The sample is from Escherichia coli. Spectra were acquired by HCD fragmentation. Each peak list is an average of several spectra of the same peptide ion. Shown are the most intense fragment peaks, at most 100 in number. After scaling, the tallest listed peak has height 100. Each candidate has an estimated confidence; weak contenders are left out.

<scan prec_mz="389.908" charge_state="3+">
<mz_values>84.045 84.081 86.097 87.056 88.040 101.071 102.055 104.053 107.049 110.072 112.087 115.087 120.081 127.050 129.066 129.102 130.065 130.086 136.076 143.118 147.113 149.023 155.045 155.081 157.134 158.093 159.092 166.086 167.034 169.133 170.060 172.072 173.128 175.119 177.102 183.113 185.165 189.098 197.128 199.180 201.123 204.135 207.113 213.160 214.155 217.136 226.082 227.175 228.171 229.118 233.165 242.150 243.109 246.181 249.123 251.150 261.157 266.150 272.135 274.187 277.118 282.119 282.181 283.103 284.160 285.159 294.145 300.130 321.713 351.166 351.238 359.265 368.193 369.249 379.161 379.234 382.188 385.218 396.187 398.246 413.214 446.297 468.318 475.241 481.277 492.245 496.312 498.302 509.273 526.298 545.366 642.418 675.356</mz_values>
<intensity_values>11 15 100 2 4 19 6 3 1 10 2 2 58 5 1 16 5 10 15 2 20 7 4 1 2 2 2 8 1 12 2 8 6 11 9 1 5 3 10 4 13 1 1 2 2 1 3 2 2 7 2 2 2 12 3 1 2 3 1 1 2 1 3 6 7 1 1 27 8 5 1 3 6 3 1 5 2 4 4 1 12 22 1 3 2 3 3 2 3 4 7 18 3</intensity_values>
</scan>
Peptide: GNQLLPVSLVK (99%)
Modifications: none
Formula: C53H94N14O15
Calculated monoisotopic mass: 1166.7023 Da
Protein match: Lactose operon repressor (lacI, P03023)
Protein's organism: Escherichia coli
Order taken from the database: G1-N2
Assigned peaks: 84.045 immonium Q-NH3 | 84.081 immonium K-NH3 | 86.097 immonium L/I | 87.056 immonium N | 101.071 immonium Q | 129.102 y1-H2O+ | 130.086 y1-NH3+ | 147.113 y1+ | 155.045 b2-NH3+ | 169.133 PV-CO internal | 172.072 b2+ | 173.128 SL-CO internal | 183.113 SL-H2O internal | 185.165 LV-CO internal | 197.128 PV internal | 199.180 LL-CO internal | 201.123 SL internal | 213.160 LV internal | 214.155 QL-CO internal | 227.175 LL internal | 228.171 y2-H2O+ | 242.150 QL internal | 243.109 NQ internal | 246.181 y2+ | 266.150 PVS-H2O internal | 272.135 a3+ | 282.119 b3-H2O+ | 283.103 b3-NH3+ | 284.160 PVS internal | 285.159 PVS internal M+1 | 300.130 b3+ | 321.713 y6++ | 359.265 y3+ | 369.249 y7-H2O++ | 385.218 a4+ | 396.187 b4-NH3+ | 413.214 b4+ | 446.297 y4+ | 496.312 PVSLV internal | 498.302 a5+ | 509.273 b5-NH3+ | 526.298 b5+ | 545.366 y5+ | 642.418 y6+